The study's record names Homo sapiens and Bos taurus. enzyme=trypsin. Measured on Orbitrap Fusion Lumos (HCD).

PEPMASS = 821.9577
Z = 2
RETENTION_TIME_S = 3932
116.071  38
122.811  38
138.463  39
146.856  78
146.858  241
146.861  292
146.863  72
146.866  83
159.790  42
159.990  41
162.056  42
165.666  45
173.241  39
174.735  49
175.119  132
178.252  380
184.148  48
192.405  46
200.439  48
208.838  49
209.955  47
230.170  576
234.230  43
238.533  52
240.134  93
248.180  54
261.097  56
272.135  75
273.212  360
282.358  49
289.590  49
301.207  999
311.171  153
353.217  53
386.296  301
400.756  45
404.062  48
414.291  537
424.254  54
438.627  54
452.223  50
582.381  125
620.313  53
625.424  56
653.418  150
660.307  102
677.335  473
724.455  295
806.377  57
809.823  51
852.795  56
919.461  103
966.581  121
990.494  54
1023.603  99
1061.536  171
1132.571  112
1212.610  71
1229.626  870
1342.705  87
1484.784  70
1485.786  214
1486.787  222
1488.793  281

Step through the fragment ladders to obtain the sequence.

Precursor at m/z 821.9577 and 2+, hence neutral mass 1641.901 Da.

From a start of water plus a proton (19.018), the y ions read from the C-terminal end:
y1 175.119: +156.101 = R
y3 452.223: +277.104 = a mass that would fit N + Y
y5 620.313: +168.090 = a mass that would fit A + P
y6 677.335: +57.022 = G
y7 806.377: +129.042 = E
y8 919.461: +113.084 = L/I
y9 990.494: +71.033 = A
y10 1061.536: +71.042 = A
y11 1132.571: +71.035 = A
y12 1229.626: +97.055 = P
y13 1342.705: +113.079 = L/I
From: last y ion; to: whole peptide (MH+); difference: 300.20 = A with the terminal +229.16

Starting from a proton (1.007), the b series reads from the N-terminus:
b1 301.207: +300.200 = A with the terminal +229.16
b2 414.291: +113.084 = L/I
b4 582.381: +168.090 = a mass that would fit A + P
b5 653.418: +71.037 = A
b6 724.455: +71.037 = A
b8 966.581: +242.126 = a mass that would fit E + L/I
b9 1023.603: +57.022 = G

Reading, N- to C-terminus: [TMT6plex]-ALPAAALEG[168.090 Da][277.104 Da]R (unresolved stretches are given as masses). Any L could be I.

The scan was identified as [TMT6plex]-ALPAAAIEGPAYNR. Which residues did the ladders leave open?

168.090 = PA (calculated 168.090)
277.104 = YN (calculated 277.106)
Its calculated mass is 1641.904 Da, and the precursor gives 1641.901.

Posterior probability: 0.99
Fragment assignments:
y1: 175.119
whole tag: 230.170
internal PAA: 240.134
y2-NH3: 272.135
a1: 273.212
b1: 301.207
internal PAAA: 311.171
internal LPAA: 353.217
a2: 386.296
b2: 414.291
internal PAAAI: 424.254
y3: 452.223
b4: 582.381
y5: 620.313
a5: 625.424
b5: 653.418
y6-NH3: 660.307
y6: 677.335
b6: 724.455
y7: 806.377
y8: 919.461
b8: 966.581
y9: 990.494
b9: 1023.603
y10: 1061.536
y11: 1132.571
y12: 1229.626
y13: 1342.705